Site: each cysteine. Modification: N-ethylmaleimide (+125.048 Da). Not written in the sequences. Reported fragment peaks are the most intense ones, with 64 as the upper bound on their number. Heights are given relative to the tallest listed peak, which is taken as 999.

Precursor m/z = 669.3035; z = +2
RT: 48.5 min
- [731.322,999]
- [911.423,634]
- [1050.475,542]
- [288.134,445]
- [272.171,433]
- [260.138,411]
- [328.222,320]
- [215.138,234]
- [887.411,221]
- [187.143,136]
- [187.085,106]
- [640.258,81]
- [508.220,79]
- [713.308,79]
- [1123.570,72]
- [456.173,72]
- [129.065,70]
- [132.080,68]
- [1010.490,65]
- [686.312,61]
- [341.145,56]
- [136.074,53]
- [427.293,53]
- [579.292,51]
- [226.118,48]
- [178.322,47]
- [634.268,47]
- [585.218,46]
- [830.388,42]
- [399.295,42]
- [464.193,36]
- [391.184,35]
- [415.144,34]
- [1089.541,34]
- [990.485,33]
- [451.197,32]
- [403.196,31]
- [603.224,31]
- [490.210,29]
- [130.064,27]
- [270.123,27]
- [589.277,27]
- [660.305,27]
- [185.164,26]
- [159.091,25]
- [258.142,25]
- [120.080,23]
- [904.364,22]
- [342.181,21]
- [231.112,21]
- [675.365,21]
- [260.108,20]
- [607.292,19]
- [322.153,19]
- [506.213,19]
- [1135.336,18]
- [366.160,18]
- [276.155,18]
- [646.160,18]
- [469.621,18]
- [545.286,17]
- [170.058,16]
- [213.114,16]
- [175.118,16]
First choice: TWYGVPGADDEK (99%)
Calculated monoisotopic mass: 1336.5935 Da; Mass error: -0.8 ppm; Cleavages seen: 8 of 11
Peak identities: int GA (129.065); imm(Y) (136.074); imm(W) (159.091); int PGA (226.118); y2-H2O (258.142); a2 (260.138); b2-H2O (270.123); y2 (276.155); b2 (288.134); int PGAD (341.145); y7 2+ (366.160); y3 (391.184); b3 (451.197); int PGADD (456.173); b4-H2O (490.210); y4 (506.213); b4 (508.220); a5 (579.292); int PGADDE (585.218); b5-H2O (589.277); b5 (607.292); y6 (634.268); precursor-H2O 2+ (660.305); y7-H2O (713.308); y7 (731.322); y8 (830.388); y9 (887.411); y10 (1050.475)
Another precursor seems to contribute: TILVPQPSDDPR (2+, m/z 669.36): y1 (175.118); b2 (215.138); y2 (272.171); b3 (328.222); b4 (427.293); y6 (686.312); y8 (911.423); y9 (1010.490); y10 (1123.570)

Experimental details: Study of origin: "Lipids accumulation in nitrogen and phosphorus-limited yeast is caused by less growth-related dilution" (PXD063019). The study's record names Yarrowia lipolytica and Rhodotorula toruloides. Conditions of this sample: strain: IFO0880; material: cells; method: label-free data-dependent acquisition, Orbitrap Fusion Lumos. Digestion protease: trypsin. Note that fragmentation was by HCD.